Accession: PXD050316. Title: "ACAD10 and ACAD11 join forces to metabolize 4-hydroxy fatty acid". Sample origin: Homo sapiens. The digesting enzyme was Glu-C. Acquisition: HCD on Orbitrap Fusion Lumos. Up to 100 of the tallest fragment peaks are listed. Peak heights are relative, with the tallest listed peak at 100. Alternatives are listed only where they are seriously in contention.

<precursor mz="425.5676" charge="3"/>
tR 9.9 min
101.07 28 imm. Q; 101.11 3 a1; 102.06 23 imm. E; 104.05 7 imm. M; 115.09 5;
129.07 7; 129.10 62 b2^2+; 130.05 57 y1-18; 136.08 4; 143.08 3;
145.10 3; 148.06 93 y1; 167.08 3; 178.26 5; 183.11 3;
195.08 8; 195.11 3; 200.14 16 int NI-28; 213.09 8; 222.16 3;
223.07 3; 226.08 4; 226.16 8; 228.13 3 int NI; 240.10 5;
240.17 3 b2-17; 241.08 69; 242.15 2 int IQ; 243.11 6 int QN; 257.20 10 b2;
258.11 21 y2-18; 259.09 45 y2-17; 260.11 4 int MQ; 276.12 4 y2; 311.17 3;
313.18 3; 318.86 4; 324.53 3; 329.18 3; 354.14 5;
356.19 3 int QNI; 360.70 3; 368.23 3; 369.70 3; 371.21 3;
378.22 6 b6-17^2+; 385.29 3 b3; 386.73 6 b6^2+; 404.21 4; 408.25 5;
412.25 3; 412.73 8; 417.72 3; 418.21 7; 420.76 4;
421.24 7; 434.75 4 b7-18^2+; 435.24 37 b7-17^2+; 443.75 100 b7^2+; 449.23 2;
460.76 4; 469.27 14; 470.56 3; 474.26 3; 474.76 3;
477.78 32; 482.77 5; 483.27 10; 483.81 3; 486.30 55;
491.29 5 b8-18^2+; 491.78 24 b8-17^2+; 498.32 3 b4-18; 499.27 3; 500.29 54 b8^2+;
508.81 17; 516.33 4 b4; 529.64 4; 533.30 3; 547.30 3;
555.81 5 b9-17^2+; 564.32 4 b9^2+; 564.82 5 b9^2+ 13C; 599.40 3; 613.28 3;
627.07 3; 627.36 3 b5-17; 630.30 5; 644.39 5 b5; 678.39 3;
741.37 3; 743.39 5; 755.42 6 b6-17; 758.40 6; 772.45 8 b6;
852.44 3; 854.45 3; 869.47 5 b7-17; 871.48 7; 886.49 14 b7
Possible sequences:
* KKKMQQNIQE (prob. 0.99)
Elemental formula: C53H95N17O17S
Monoisotopic mass: 1273.6813 Da
Precursor mass error: -0.2 ppm
Bond coverage: 8 of 9
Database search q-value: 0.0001